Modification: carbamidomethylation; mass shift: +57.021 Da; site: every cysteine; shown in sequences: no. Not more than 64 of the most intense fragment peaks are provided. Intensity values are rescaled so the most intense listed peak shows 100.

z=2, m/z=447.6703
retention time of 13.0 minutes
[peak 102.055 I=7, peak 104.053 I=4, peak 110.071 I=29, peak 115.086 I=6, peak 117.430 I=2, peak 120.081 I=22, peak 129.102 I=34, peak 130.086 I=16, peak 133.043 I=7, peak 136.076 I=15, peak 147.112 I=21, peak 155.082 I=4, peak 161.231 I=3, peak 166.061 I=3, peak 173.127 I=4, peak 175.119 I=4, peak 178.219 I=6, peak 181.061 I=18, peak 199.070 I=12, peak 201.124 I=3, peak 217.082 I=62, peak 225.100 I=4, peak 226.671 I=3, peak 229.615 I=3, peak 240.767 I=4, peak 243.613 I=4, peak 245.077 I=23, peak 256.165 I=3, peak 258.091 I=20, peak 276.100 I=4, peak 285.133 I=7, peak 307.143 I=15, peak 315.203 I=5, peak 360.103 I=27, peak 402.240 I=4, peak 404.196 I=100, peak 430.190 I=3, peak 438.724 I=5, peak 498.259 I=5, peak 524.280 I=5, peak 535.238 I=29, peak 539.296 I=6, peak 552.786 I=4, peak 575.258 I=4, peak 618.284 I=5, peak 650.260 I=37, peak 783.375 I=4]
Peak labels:
m/z 147.112: y1
m/z 307.143: y2
m/z 404.196: y3
m/z 535.238: y4
m/z 650.260: y5
m/z 245.077: b2
m/z 360.103: b3
m/z 129.102: y1-H2O
m/z 130.086: y1-NH3
m/z 217.082: a2
m/z 258.091: int PC
m/z 102.055: imm. E
m/z 104.053: imm. M
m/z 133.043: imm. C(cam)
Best hit: DEDMPCK
Probability correct: 99%
Molecular formula: C34H55N9O15S2; Theoretical neutral mass: 893.3259 Da; Precursor error: +0.2 ppm; Observed mass: 893.326 Da; Peptide ends: one end was not made by the enzyme

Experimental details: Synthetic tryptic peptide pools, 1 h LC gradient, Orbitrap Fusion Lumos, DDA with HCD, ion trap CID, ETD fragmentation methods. Fragmented by HCD. Source: synthetic peptides.